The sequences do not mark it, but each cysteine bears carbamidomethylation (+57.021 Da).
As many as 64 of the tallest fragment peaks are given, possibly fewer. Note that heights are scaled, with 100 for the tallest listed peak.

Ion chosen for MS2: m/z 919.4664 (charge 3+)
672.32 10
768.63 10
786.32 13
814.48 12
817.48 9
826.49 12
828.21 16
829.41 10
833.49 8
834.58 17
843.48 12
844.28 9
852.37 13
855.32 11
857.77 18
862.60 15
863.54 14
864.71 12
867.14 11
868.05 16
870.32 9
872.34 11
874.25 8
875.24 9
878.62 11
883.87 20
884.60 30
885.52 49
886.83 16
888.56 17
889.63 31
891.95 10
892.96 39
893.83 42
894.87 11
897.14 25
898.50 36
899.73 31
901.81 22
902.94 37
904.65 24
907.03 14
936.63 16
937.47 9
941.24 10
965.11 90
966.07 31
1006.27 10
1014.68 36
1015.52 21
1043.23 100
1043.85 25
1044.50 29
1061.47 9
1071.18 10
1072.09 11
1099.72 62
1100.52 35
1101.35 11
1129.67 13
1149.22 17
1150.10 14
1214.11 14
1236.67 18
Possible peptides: unassigned
Neutral mass: 2755.377 Da

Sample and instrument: Digest: trypsin. The fragmentation method was CID. Low-resolution MS/MS; allow 0.5 m/z on fragment masses.